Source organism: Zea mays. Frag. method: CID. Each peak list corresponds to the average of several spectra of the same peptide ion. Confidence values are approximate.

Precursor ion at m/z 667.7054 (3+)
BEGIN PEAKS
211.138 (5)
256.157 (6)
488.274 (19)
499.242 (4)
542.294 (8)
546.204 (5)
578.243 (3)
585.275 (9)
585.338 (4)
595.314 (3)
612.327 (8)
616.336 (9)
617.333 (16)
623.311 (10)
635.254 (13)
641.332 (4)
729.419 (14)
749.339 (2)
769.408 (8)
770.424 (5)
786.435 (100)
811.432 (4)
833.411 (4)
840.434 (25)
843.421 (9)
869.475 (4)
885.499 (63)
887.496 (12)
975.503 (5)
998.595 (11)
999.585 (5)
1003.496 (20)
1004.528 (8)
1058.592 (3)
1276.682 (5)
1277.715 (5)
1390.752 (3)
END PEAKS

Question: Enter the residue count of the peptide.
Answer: 19 residues in total.

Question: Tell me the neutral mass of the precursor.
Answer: M = (m/z − 1.00728) × 3 = 2000.094 Da.

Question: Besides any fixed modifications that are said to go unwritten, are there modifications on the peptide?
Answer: The answer is no.

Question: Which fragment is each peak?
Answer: 488.274 y4; 616.336 y5; 729.419 y6; 786.435 y7; 885.499 y8; 998.595 y9; 1276.682 y11; 256.157 b3; 612.327 b7; 840.434 b9; 1003.496 b10; 769.408 y7-NH3; 975.503 a10; 770.424 y7-NH3 iso1; 999.585 y9 iso1

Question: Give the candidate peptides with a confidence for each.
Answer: AAILGDAIDYIVGLQNQVK
Estimated probability: 0.99

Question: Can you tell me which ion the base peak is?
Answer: Ion y7 is the peak at m/z 786.435: the last 7 residues (GLQNQVK), charge 1+.

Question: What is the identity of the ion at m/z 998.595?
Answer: Ion y9 is the peak at m/z 998.595: the last 9 residues (IVGLQNQVK), charge 1+.

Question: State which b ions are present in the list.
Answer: b3, b7, b9 and b10.

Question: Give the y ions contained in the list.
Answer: y4, y5, y6, y7, y8, y9 and y11.